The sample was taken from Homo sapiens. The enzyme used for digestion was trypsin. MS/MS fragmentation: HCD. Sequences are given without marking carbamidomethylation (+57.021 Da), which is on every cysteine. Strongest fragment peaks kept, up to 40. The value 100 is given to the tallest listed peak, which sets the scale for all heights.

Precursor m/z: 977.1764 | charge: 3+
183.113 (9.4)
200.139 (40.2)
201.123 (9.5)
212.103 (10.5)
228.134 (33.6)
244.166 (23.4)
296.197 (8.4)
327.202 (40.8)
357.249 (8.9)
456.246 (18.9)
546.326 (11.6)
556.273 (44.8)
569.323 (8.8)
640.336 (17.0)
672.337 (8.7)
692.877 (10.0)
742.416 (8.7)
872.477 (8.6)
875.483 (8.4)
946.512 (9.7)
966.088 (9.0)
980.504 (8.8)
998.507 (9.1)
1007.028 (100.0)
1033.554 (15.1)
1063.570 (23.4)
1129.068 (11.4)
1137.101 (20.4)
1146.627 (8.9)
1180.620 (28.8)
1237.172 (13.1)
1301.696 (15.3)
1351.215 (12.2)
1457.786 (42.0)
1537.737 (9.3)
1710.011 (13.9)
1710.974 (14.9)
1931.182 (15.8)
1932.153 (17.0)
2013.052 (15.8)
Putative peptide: NLVELSFLPGDTGKPDVLSASLEGQLTK with an M+1 precursor, probability 90%
Calculated monoisotopic mass: 2927.5492 Da
Matched intensity: 74%
Cleavages seen: 14 of 27
Protein match: Protein RRP5 homolog (PDCD11, Q14690)
Protein positions: 1389-1416
Organism: Homo sapiens
Neutral mass: 2928.507 Da (M+1 peak)
Labelled peaks: int LS-H2O = 183.113, a2 = 200.139, int LS = 201.123, b2 = 228.134, b3 = 327.202, b4 = 456.246, y5 = 546.326, int PGDTGK = 556.273, b5 = 569.323, y17^2 = 872.477, y8 = 875.483, y9 = 946.512, y20-NH3^2 = 998.507, y20^2 = 1007.028, y10 = 1033.554, y21^2 = 1063.570, y22^2 = 1137.101, y11 = 1146.627, y23^2 = 1180.620, y24^2 = 1237.172, y25^2 = 1301.696, y26^2 = 1351.215, y14 = 1457.786, y20 = 2013.052